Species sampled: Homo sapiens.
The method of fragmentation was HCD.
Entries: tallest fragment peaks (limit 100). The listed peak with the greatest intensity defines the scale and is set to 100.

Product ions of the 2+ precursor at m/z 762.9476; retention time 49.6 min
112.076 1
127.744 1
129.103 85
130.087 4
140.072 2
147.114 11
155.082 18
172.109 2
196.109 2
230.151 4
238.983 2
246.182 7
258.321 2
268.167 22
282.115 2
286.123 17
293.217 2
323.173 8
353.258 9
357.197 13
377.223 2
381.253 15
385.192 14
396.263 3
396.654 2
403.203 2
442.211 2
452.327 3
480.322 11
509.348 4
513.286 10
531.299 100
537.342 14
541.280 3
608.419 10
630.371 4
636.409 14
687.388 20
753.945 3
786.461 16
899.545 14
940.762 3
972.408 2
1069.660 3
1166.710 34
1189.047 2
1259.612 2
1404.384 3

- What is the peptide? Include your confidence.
  ETKPGLLVGVPGMVK [99%]

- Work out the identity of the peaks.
  147.114 y(1)+, 246.182 y(2)+, 377.223 y(3)+, 531.299 y(5)+, 630.371 y(6)+, 687.388 y(7)+, 786.461 y(8)+, 899.545 y(9)+, 1069.660 y(11)+, 1166.710 y(12)+, 129.103 y(1)-H2O+, 130.087 y(1)-NH3+, 753.945 prec-H2O++, 155.082 int(PG), 230.151 int(TK), 268.167 int(PGL), 286.123 int(PGM), 381.253 int(PGLL), 385.192 int(VPGM), 396.263 int(KPGL), 480.322 int(PGLLV), 537.342 int(PGLLVG)

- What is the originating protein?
  Glutathione hydrolase 7 (GGT7, Q9UJ14), residues 223 to 237.

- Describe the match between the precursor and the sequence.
  A theoretical m/z of 762.9445 puts the error at +4.0 ppm.